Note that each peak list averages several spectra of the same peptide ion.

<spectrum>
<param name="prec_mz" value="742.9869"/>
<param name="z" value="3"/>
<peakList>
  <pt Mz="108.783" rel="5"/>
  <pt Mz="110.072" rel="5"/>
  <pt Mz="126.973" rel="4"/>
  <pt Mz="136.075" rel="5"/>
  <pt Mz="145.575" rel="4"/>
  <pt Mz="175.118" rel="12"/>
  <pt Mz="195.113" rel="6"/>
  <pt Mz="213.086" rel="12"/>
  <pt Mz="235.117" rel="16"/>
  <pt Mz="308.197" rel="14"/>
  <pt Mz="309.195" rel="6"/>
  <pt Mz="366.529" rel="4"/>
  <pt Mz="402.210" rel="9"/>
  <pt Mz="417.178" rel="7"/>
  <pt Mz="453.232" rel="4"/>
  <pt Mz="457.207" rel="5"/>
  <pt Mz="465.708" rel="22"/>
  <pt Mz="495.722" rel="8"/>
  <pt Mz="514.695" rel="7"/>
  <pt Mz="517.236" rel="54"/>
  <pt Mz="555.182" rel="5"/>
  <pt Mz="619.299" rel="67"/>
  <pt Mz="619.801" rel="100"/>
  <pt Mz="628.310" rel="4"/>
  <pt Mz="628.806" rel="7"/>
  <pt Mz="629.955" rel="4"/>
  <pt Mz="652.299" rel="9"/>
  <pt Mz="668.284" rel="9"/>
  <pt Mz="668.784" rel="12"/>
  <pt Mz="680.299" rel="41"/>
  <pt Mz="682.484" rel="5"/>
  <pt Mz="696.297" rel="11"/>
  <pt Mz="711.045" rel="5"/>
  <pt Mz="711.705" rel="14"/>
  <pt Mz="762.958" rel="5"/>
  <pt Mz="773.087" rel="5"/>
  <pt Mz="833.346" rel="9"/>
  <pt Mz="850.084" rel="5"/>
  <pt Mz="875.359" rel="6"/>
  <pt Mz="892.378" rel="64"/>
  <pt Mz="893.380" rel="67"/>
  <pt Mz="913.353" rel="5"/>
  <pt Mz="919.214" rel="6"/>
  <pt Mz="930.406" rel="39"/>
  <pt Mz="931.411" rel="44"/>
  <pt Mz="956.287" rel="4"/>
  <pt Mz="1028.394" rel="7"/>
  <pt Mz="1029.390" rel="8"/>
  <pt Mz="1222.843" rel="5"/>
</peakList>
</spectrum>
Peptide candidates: {"[iTRAQ4plex]-GAEDYPDPPLPHS[Phospho]YSSDR": 0.45, "[iTRAQ4plex]-GAEDYPDPPLPHSYSS[Phospho]DR": 0.25, "[iTRAQ4plex]-GAEDYPDPPLPHSYS[Phospho]SDR": 0.25}
Localization is not certain.
Marked peaks (best match): 175.118 -> y(1), 145.575 -> y(2)(2+), 1028.394 -> y(8), 514.695 -> y(8)(2+), 668.284 -> y(11)(2+), 402.210 -> b(3), 517.236 -> b(4), 680.299 -> b(5), 892.378 -> b(7), 696.297 -> y(6)-H3PO4, 833.346 -> y(7)-H3PO4, 417.178 -> y(7)-H3PO4(2+), 930.406 -> y(8)-H3PO4, 465.708 -> y(8)-H3PO4(2+), 619.299 -> y(11)-H3PO4(2+), 652.299 -> a(5), 195.113 -> internal PP, 213.086 -> internal PD, 235.117 -> internal PH, 308.197 -> internal PPL, 110.072 -> immonium H, 136.075 -> immonium Y, 309.195 -> internal PPL isotope, 619.801 -> y(11)-H3PO4(2+) isotope, 668.784 -> y(11)(2+) isotope, 893.380 -> b(7) isotope, 931.411 -> y(8)-H3PO4 isotope, 1029.390 -> y(8) isotope

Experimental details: Origin (species): Mus musculus. Dissociation method: HCD.